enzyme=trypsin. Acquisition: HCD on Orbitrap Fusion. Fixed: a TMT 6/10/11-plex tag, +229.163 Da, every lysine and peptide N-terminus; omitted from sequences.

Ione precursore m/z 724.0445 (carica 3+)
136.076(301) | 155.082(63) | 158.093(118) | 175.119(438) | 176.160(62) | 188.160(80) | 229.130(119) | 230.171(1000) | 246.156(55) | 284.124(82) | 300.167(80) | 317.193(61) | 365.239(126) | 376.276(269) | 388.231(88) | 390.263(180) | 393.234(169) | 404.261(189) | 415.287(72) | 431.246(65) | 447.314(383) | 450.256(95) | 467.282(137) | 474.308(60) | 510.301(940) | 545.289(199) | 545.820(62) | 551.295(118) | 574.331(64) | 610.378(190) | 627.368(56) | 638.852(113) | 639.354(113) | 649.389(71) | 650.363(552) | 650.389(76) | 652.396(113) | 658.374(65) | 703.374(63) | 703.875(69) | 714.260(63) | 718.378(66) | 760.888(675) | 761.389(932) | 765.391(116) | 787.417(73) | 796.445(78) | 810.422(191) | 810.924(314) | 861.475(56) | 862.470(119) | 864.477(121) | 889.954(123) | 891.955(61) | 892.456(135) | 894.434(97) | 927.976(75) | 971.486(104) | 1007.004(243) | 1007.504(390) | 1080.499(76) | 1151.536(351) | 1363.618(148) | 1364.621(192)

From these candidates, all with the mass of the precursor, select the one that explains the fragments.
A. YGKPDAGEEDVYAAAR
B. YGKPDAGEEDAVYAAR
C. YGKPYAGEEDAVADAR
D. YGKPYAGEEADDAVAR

Option: A; peptide: YGKPDAGEEDVYAAAR. The b and y ion matches total 22 for A, 18 for B, 6 for C and 6 for D.

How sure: near certain, 99%
Ion assignments:
- 136.076: imm. Y
- 158.093: y1-NH3
- 175.119: y1
- 229.130: y2-NH3
- 230.171: intact tag
- 246.156: y2
- 284.124: internal PDA
- 300.167: y3-NH3
- 317.193: y3
- 365.239: a1
- 388.231: y4
- 393.234: b1
- 404.261: b3(2+)
- 415.287: internal GK
- 450.256: b2
- 510.301: b5(2+)
- 545.820: b6(2+)
- 551.295: y5
- 574.331: b7(2+)
- 627.368: internal GKPD
- 638.852: b8(2+)
- 639.354: b8(2+) isotope
- 650.363: y6
- 703.374: b9(2+)
- 703.875: b9(2+) isotope
- 760.888: b10(2+)
- 761.389: b10(2+) isotope
- 765.391: y7
- 810.422: b11(2+)
- 810.924: b11(2+) isotope
- 891.955: b12(2+)
- 894.434: y8
- 1080.499: y10
- 1151.536: y11
- 1363.618: y13
- 1364.621: y13 isotope